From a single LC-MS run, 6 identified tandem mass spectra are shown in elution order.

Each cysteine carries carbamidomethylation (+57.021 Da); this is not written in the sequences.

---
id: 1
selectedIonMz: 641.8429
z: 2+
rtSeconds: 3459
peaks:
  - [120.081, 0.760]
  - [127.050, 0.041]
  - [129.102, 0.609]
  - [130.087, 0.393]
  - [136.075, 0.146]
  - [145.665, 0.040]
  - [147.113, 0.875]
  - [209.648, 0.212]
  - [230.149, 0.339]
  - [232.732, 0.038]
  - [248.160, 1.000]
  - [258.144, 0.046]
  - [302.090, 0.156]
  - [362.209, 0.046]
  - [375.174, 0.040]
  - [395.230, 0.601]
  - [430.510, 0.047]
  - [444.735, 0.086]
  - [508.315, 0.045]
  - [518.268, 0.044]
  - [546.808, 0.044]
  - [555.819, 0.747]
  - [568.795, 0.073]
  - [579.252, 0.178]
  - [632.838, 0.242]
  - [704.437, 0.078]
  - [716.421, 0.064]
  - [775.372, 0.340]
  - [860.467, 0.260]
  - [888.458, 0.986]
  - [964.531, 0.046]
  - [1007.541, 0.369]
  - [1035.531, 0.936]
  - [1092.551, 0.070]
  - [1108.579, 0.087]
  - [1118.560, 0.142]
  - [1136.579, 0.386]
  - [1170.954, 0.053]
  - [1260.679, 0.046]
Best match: GDSYRPVIFTK - 99%
Molecular formula: C59H91N15O17
Bond coverage: 6 of 10
Species: Liquorilactobacillus hordei
What each peak is:
immonium F	120.08
y1-H2O	129.10
y1-NH3	130.09
immonium Y	136.08
y1	147.11
y2-H2O	230.15
y2	248.16
int IFT	362.21
y3	395.23
b8++	444.74
y4	508.32
b9++	518.27
y9-H2O++	546.81
y9++	555.82
b10++	568.80
b5	579.25
precursor-H2O++	632.84
y6	704.44
b7	775.37
a8	860.47
b8	888.46
b9	1035.53
a10	1108.58
b10-H2O	1118.56
b10	1136.58

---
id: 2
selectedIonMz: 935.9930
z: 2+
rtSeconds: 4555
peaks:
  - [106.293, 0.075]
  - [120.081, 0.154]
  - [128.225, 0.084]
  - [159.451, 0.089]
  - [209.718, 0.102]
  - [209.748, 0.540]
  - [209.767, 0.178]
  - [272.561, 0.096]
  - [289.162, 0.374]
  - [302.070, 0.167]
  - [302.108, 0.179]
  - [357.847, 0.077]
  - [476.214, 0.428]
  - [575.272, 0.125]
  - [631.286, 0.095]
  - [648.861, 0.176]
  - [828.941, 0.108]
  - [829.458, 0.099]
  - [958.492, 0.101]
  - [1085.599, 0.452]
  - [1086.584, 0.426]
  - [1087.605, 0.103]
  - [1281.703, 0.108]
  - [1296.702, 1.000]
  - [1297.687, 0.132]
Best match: VDFNVPIKNGVIGNDNR - 90%
Molecular formula: C81H131N25O26
Bond coverage: 6 of 16
Species: Liquorilactobacillus hordei
What each peak is:
immonium F	120.08
y2	289.16
b4	476.21
b5	575.27
b12++	648.86
y15++	828.94
y10	1086.58
y12	1296.70

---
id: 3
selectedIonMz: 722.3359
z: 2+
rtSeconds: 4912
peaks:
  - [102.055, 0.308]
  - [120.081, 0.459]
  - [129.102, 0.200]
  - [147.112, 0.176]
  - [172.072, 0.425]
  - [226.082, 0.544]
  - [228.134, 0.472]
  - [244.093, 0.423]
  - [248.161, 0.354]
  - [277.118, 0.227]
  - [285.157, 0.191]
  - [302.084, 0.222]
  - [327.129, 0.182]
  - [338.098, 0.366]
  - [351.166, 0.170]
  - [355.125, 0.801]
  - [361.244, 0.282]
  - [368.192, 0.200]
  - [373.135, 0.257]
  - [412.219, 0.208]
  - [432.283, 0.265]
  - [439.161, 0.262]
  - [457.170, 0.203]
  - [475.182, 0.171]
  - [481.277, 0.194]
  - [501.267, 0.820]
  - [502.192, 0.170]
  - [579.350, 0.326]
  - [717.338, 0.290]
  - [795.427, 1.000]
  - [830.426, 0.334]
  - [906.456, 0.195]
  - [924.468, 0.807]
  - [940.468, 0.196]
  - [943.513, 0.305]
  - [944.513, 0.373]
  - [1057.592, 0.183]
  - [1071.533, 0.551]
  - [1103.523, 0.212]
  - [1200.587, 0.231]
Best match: ENEFESEFALTK - 99%
Molecular formula: C64H94N14O24
Bond coverage: 9 of 11
Species: Liquorilactobacillus hordei
What each peak is:
a1	102.06
immonium F	120.08
y1-H2O	129.10
y1	147.11
b2-H2O	226.08
b2	244.09
y2	248.16
int EF	277.12
b3-H2O	355.13
y3	361.24
b3	373.14
y4	432.28
b4-H2O	502.19
y5	579.35
y7	795.43
y8-H2O	906.46
y8	924.47
y9	1071.53
y10	1200.59
Likely co-fragmented peptide: GNLTLIISEPGEKA/2 at m/z 721.40, with b2 172.07, b3 285.16, y5 501.27, y7 717.34, y8 830.43, y9 943.51

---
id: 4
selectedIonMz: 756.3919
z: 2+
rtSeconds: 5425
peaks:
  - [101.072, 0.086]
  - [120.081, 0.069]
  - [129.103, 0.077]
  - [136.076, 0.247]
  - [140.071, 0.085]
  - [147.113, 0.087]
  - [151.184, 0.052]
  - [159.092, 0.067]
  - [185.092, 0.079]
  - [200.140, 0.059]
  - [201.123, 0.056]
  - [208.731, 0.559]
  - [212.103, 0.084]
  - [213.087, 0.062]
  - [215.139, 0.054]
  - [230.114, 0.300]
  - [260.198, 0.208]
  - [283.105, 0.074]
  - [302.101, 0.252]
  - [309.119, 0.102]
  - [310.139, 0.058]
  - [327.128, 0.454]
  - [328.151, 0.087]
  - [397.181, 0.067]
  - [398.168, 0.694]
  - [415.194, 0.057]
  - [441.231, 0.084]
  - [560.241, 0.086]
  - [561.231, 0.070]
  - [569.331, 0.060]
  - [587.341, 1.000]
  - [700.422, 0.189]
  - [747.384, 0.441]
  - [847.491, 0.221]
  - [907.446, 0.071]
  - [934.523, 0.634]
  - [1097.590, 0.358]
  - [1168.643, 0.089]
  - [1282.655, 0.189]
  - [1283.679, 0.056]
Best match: QTNAYSFLPTELK - 99%
Molecular formula: C69H106N16O22
Bond coverage: 9 of 12
Species: Liquorilactobacillus hordei
What each peak is:
a1	101.07
immonium F	120.08
y1-H2O	129.10
immonium Y	136.08
y1	147.11
b2-H2O	212.10
b2-NH3	213.09
b2	230.11
y2	260.20
int PTE-H2O	310.14
b3-NH3	327.13
int PTE	328.15
b4-H2O	397.18
b4-NH3	398.17
b4	415.19
b5-H2O	560.24
b5-NH3	561.23
y5-H2O	569.33
y5	587.34
y6	700.42
precursor-H2O++	747.38
y7	847.49
b8-H2O	907.45
y8	934.52
y9	1097.59
y10	1168.64
y11	1282.66

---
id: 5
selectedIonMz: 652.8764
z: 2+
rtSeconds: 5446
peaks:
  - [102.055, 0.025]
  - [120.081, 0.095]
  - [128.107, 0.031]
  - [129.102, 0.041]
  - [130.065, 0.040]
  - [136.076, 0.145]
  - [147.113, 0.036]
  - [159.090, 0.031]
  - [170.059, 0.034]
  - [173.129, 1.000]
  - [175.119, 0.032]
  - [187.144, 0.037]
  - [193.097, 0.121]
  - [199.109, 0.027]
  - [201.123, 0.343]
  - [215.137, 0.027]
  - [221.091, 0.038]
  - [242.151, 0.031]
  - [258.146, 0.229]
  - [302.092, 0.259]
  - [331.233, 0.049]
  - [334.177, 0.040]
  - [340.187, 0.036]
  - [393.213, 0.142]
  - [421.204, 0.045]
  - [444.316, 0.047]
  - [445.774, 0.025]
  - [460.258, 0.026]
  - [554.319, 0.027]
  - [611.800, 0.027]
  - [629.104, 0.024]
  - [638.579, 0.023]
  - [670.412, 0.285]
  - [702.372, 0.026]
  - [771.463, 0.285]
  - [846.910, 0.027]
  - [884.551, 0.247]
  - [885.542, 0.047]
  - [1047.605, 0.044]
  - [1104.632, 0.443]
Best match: SIGYLTPEILAK - 99%
Molecular formula: C61H101N13O18
Bond coverage: 8 of 11
Species: Liquorilactobacillus hordei
What each peak is:
immonium E	102.06
y1-H2O	129.10
immonium Y	136.08
y1	147.11
a2	173.13
int LT-CO	187.14
int GY-CO	193.10
int TP	199.11
b2	201.12
int LT	215.14
int GY	221.09
b3	258.15
y3	331.23
int IGY	334.18
int PEI	340.19
a4	393.21
b4	421.20
y4	444.32
y6	670.41
y7	771.46
y8	884.55
y9	1047.61
y10	1104.63

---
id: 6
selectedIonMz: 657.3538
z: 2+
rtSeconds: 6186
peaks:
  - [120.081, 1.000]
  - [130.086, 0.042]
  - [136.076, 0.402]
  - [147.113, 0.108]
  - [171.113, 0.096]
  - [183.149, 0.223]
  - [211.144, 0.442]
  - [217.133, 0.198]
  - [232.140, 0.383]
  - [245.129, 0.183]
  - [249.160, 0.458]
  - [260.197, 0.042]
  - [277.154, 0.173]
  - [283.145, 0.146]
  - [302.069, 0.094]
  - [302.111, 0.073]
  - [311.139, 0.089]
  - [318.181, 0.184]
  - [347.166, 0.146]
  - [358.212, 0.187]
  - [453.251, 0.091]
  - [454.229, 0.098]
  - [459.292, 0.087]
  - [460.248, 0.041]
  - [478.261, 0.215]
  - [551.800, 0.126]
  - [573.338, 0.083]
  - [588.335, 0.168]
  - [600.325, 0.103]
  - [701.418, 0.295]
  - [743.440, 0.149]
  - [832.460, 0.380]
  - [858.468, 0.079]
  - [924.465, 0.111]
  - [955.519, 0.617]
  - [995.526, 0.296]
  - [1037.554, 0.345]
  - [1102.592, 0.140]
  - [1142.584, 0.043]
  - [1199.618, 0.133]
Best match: LGFYMIEQAIK isolated at M+1 - 90%
Molecular formula: C62H97N13O16S
Bond coverage: 9 of 10
What each peak is:
immonium F	120.08
y1-NH3	130.09
immonium Y	136.08
y1	147.11
b2	171.11
y2	260.20
b3	318.18
y4	459.29
y5	588.34
y6	701.42
y7	832.46
y8	995.53
y9	1142.58
y10	1199.62

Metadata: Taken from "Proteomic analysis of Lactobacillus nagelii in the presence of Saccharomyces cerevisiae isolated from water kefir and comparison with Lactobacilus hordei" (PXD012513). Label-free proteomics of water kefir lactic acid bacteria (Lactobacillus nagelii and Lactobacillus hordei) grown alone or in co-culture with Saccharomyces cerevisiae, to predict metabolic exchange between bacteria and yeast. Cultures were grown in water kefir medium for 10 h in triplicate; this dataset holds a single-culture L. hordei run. The sample: organism: Liquorilactobacillus hordei; strain: TMW 1.1822; material: whole culture cells; treatment: none (single culture); time: 10 hour; medium: water kefir medium. Protease used: trypsin. Acquisition: HCD on Q Exactive HF.